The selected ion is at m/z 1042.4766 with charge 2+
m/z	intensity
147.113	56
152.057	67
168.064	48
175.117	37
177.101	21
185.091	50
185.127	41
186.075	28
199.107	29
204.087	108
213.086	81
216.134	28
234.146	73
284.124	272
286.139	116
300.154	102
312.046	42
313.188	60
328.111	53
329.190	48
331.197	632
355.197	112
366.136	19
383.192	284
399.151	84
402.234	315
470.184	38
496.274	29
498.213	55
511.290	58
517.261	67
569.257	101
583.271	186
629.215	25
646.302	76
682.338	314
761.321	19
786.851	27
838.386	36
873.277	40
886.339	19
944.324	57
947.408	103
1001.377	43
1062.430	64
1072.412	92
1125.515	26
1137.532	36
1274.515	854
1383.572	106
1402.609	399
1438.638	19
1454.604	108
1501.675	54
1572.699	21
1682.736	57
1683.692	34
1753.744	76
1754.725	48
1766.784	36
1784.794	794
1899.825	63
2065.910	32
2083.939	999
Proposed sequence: IADPDAVKPDDWDEDAPSK - 99%
Protein: Calnexin (Canx, P35564); Taxon: Mus musculus; Observed mass: 2082.939 Da
Annotated peaks:
y1 147.113
int. PS 185.091
b2 185.127
int. DP 213.086
y2-H2O 216.134
y2 234.146
int. ADP 284.124
int. DAV 286.139
b3 300.154
y3-H2O 313.188
int. DPD 328.111
y3 331.197
int. PDAV 383.192
int. ADPD 399.151
y4 402.234
int. PDAVK 511.290
y5 517.261
b6 583.271
int. PDDWD 629.215
y6 646.302
b7 682.338
y7 761.321
y14++ 786.851
y8 947.408
y9 1062.430
b11 1137.532
y11 1274.515
y12 1402.609
b13 1438.638
y13 1501.675
y14 1572.699
b15 1682.736
b16 1753.744
y16-H2O 1766.784
y16 1784.794
y17 1899.825
precursor 2083.939

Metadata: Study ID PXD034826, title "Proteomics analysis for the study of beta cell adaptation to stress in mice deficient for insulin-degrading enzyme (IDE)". Derived from Mus musculus. Recorded for this sample: strain: NOD; material: pancreatic islets. Cleavage enzyme: trypsin. Measured on timsTOF. Multiply charged fragments may be listed at their singly charged m/z, since the data were charge-deconvoluted.